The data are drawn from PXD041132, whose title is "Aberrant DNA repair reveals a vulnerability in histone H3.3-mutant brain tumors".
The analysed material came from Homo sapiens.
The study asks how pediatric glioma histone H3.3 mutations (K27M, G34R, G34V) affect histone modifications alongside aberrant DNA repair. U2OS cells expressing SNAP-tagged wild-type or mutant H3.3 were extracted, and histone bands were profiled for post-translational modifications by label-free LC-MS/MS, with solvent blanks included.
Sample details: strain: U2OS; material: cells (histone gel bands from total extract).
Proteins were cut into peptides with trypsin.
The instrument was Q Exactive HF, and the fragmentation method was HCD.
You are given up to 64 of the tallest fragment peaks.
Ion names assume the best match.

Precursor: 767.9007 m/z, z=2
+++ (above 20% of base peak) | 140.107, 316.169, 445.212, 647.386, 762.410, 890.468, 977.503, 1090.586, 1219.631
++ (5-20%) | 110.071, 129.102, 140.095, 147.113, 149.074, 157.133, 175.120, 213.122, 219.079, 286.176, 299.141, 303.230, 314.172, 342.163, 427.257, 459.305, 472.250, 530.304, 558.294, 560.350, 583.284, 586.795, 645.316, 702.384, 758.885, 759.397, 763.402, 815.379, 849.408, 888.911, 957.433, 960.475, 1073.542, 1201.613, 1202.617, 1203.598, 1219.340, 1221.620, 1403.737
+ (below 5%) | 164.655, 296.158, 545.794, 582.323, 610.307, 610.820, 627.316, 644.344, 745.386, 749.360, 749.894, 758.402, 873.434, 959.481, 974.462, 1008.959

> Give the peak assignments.
147.11  y1 +K
459.31  y4 +GRV
560.35  y5 +T
647.39  y6 +S
762.41  y7 +D
890.47  y8 +Q
977.50  y9 +S
1090.59  y10 +L
545.79  y10++
1219.63  y11 +E
1403.74  y12 +K[Propionyl]
702.38  y12++
316.17  b2 +MK[Propionyl]
445.21  b3 +E
558.29  b4 +L
129.10  y1-H2O
745.39  y7-NH3
873.43  y8-NH3
959.48  y9-H2O
960.48  y9-NH3
1201.61  y11-H2O
1202.62  y11-NH3
299.14  b2-NH3
627.32  b5-H2O
957.43  b8-H2O
530.30  a4
758.89  prec-H2O++
286.18  internal K[Propionyl]E-CO
296.16  internal K[Propionyl]E-H2O
314.17  internal K[Propionyl]E
427.26  internal K[Propionyl]EL

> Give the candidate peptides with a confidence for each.
1. MK[Propionyl]ELSQDSTGRVK [high]

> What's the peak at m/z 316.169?
m/z 316.169 = b2; the first 2 residues (MK), charge 1+.

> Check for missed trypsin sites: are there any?
1, after R11.